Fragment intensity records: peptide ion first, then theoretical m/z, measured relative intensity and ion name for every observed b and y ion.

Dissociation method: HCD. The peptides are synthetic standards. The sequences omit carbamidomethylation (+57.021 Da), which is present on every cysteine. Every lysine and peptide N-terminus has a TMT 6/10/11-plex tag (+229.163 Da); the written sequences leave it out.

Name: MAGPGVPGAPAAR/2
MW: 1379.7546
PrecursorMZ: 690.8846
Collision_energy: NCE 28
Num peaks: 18
175.119 250 y1
246.156 30 y2
361.211 549 b1
414.246 120 y4
432.248 500 b2
489.269 350 b3
639.357 789 y7
643.344 110 b5
738.426 50 y8
742.412 999 b6
795.447 50 y9
892.500 310 y10
896.486 40 b8
949.521 420 y11
967.523 280 b9
1020.559 470 y12
1135.613 50 b11
1206.650 90 b12

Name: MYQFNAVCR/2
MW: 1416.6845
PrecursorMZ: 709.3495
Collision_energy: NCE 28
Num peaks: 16
175.119 779 y1
335.150 150 y2
361.211 999 b1
434.218 90 y3
505.255 120 y4
524.274 400 b2
619.298 200 y5
652.333 529 b3
766.366 340 y6
799.401 240 b4
894.425 300 y7
913.444 270 b5
984.481 549 b6
1057.488 589 y8
1083.549 420 b7
1243.580 160 b8

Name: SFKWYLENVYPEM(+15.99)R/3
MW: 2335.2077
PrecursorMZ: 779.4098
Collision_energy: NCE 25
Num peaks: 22
175.119 160 y1
317.202 70 b1
322.154 629 y2
411.268 100 b3^2
464.271 30 b2
504.308 270 b4^2
548.250 330 y4
585.839 599 b5^2
642.381 589 b6^2
706.903 599 b7^2
711.313 500 y5
763.924 519 b8^2
810.381 100 y6
813.458 999 b9^2
894.990 989 b10^2
924.424 220 y7
1008.038 759 b12^2
1010.514 50 y13^2
1053.467 210 y8
1081.555 80 b13^2
1166.551 160 y9
1329.614 40 y10

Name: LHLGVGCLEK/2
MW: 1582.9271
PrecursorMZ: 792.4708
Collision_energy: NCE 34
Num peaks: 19
343.254 779 b1
376.276 500 y1
480.313 929 b2
505.318 160 y2
593.397 559 b3
618.402 140 y3
621.347 569 y9^2
650.419 280 b4
749.487 290 b5
778.433 130 y4
806.509 80 b6
835.455 639 y5
934.523 180 y6
966.539 50 b7
991.544 999 y7
1079.623 50 b8
1104.628 400 y8
1208.666 120 b9
1241.687 400 y9

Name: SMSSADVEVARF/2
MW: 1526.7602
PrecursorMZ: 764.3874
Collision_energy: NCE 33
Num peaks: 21
317.202 210 b1
322.187 50 y2
393.224 60 y3
448.243 130 b2
492.293 200 y4
535.275 90 b3
621.336 50 y5
622.307 100 b4
681.848 320 b11^2
693.344 90 b5
720.404 749 y6
808.371 999 b6
835.431 50 y7
906.468 20 y8
907.439 170 b7
993.500 70 y9
1036.482 539 b8
1080.532 170 y10
1135.550 130 b9
1206.587 50 b10
1211.573 160 y11

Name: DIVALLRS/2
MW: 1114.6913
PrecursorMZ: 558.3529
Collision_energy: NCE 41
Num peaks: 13
262.151 40 y2
345.197 330 b1
375.235 30 y3
458.281 270 b2
488.319 30 y4
505.832 60 b7^2
557.350 460 b3
559.356 80 y5
628.387 999 b4
658.425 90 y6
741.471 470 b5
771.509 350 y7
854.555 70 b6

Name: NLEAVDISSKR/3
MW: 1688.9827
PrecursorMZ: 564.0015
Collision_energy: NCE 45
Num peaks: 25
175.119 539 y1
266.692 40 y2^2
310.208 40 y3^2
344.213 819 b1
353.724 100 y4^2
410.266 929 y5^2
457.297 490 b2
467.780 30 y6^2
517.314 30 y7^2
552.832 80 y8^2
586.340 999 b3
619.409 40 y3
657.377 789 b4
673.896 50 y10^2
706.441 130 y4
756.445 150 b5
819.525 210 y5
871.472 639 b6
934.552 140 y6
984.556 30 b7
1033.620 80 y7
1071.588 30 b8
1104.657 110 y8
1233.700 80 y9
1346.784 20 y10

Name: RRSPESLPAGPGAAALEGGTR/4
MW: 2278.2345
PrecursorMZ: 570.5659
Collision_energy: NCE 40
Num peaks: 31
175.119 90 y1
276.167 10 y2
333.188 30 y3
352.543 10 b7^3
384.894 20 b8^3
386.271 10 b1
390.210 420 y4
408.573 20 b9^3
427.581 50 b10^3
428.254 60 b5^2
471.770 40 b6^2
478.939 70 b12^3
519.252 400 y5
528.312 140 b7^2
542.372 10 b2
576.838 60 b8^2
612.357 160 b9^2
632.336 390 y6
640.867 999 b10^2
689.394 30 b11^2
703.373 260 y7
717.904 629 b12^2
753.423 210 b13^2
774.410 160 y8
788.941 130 b14^2
824.460 50 b15^2
845.448 40 y9
855.500 10 b5
902.469 100 y10
1055.616 20 b7
1280.727 10 b10

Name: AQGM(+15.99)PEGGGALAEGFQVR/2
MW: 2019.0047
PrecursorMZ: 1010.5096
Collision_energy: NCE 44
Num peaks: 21
175.119 729 y1
274.187 130 y2
301.207 999 b1
402.246 50 y3
429.266 769 b2
486.287 949 b3
549.314 50 y4
606.336 759 y5
633.323 170 b4
730.376 40 b5
735.378 80 y6
806.416 120 y7
916.440 50 b7
919.500 50 y8
990.537 60 y9
1047.558 70 y10
1101.520 40 b10
1104.580 110 y11
1161.601 410 y12
1290.644 50 y13
1387.696 290 y14

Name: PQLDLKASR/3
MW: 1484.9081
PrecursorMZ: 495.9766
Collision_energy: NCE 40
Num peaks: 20
175.119 649 y1
262.151 100 y2
327.223 20 b1
333.188 120 y3
345.727 40 y4^2
402.269 999 y5^2
455.282 440 b2
459.782 40 y6^2
516.324 110 y7^2
568.366 140 b3
577.371 360 b6^2
580.353 90 y8^2
612.889 100 b7^2
683.393 829 b4
690.446 30 y4
796.477 100 b5
803.530 120 y5
918.557 120 y6
1031.641 90 y7
1159.700 140 y8